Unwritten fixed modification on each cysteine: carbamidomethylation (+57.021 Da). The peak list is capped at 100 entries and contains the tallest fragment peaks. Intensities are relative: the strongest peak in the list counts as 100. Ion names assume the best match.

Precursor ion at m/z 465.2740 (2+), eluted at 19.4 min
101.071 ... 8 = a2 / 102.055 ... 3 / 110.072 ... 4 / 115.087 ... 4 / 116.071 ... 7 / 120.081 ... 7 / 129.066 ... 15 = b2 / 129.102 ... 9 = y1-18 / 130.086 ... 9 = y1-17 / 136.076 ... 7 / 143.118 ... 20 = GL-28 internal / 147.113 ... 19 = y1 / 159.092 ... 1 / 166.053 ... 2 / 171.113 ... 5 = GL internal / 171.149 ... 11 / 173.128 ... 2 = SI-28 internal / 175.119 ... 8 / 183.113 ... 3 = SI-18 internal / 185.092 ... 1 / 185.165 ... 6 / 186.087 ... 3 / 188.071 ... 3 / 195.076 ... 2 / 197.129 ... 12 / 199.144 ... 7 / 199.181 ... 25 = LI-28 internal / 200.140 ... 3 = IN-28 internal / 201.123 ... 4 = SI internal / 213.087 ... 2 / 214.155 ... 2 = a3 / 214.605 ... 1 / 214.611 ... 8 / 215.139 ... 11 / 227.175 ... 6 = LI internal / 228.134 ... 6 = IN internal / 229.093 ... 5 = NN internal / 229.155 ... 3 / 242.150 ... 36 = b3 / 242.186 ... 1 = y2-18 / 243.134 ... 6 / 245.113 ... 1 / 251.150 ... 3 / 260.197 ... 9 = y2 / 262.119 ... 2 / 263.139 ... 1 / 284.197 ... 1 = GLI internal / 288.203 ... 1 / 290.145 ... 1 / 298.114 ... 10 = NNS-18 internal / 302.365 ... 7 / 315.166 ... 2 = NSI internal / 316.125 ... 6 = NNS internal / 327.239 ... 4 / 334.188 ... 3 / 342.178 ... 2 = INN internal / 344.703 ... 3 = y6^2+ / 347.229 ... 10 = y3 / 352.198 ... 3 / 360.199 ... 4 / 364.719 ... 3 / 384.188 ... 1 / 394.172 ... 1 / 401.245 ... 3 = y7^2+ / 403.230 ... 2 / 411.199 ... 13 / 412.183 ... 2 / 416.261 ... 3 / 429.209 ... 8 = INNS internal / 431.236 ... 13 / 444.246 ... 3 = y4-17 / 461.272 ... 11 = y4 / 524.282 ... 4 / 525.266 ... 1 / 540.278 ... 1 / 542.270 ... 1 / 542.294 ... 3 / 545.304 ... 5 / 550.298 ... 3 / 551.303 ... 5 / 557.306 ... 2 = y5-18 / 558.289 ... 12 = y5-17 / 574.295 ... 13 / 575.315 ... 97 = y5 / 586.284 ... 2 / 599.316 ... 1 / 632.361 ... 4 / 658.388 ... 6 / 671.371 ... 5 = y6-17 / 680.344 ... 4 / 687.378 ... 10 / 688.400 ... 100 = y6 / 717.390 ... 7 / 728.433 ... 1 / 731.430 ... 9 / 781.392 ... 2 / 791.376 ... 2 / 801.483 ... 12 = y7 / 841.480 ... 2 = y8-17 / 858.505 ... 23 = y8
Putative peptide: AGLINNSIK
Probability correct: 0.99
Also possible: -
Modifications: none
Formula: C40H72N12O13
Intensity explained: 65%
Bond coverage: 8 of 8
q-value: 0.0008
Measured neutral mass: 928.533 Da
Residues whose order the peaks leave open: none

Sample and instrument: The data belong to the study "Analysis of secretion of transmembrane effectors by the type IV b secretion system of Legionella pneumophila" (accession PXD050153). Sampled organism(s): Legionella pneumophila. Peptides were generated by digestion with trypsin. Spectra were recorded on Q Exactive using HCD fragmentation.